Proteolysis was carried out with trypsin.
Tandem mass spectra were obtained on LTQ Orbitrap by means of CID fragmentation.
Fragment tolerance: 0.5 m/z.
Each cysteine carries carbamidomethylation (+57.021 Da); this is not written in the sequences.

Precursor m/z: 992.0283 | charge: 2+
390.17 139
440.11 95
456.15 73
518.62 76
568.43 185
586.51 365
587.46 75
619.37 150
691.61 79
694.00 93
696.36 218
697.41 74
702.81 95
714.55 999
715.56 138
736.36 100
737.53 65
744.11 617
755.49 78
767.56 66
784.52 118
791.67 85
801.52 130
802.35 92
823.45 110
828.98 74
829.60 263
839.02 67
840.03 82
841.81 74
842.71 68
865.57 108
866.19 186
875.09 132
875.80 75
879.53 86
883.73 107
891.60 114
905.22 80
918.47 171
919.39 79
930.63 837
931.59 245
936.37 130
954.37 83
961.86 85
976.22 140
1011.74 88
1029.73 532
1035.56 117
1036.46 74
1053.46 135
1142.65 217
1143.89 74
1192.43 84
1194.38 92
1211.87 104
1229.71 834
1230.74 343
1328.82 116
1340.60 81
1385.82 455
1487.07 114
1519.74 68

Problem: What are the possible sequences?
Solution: SFFDTGVSLVTDKPVSGVK (confidence 99%)

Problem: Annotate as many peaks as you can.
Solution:
m/z 714.55: y(7)
m/z 930.63: y(9)
m/z 1229.71: y(12)
m/z 744.11: y(15)++
m/z 1029.73: y(10)
m/z 1385.82: y(14)
m/z 586.51: y(6)
m/z 1230.74: y(12) iso1
m/z 829.60: y(8)
m/z 931.59: y(9) iso1
m/z 1142.65: y(11)
m/z 866.19: y(17)-H2O++
m/z 568.43: y(6)-H2O
m/z 390.17: y(4)
m/z 715.56: y(7) iso1
m/z 1053.46: b(10)
m/z 875.09: y(17)++
m/z 936.37: b(9)-H2O
m/z 801.52: y(16)++
m/z 1035.56: b(10)-H2O
m/z 1328.82: y(13)
m/z 1487.07: y(15)
m/z 823.45: b(8)-H2O
m/z 736.36: b(7)-H2O
m/z 954.37: b(9)
m/z 587.46: y(6) iso1
m/z 1036.46: b(10)-H2O iso1

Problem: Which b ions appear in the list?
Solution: b9 and b10.

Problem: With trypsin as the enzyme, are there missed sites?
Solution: Count: 0.

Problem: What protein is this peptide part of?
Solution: Fructose transport system substrate-binding protein (GGI64_004478, A0A7Z0E2F4, Rhizobium leguminosarum), residues 308 to 326 (other genes whose proteins hold it: 6).

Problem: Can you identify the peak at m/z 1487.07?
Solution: The ion at m/z 1487.07 is y(15), corresponding to the last 15 residues (TGVSLVTDKPVSGVK), charge 1+.